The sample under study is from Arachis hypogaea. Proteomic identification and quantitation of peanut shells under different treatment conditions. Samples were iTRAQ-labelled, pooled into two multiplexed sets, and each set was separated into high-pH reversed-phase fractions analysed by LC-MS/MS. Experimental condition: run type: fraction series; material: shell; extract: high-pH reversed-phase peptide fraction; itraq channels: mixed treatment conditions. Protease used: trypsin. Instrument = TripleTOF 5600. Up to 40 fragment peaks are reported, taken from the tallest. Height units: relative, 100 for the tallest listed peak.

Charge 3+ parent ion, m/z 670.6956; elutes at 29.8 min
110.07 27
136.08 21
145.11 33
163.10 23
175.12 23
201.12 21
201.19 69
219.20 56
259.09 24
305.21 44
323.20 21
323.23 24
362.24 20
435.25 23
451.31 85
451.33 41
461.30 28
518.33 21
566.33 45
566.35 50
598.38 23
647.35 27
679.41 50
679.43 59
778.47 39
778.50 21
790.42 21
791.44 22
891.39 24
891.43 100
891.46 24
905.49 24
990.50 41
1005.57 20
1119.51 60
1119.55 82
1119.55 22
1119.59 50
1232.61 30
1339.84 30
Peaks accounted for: 305.21 = cleaved tag, 362.24 = b1, 451.31 = y1, 461.30 = b2, 518.33 = b3, 566.35 = y2, 679.43 = y3, 778.50 = y4, 891.43 = b6, 990.50 = b7, 1005.57 = precursor^2, 1119.55 = b8, 1232.61 = b9
Peptide: [+304.2054]-GVGEEDVEIVLDK[+304.2054]
Conf.: 0.99
Next best: nothing close
Molecular formula: C74[13C]14H148N20[15N]2O30
Error: -24.5 ppm
Matched intensity: 41%
Backbone bonds with an ion: 10 of 12
Observed mass: 2009.065 Da
Residues the ladder does not order: E4-D6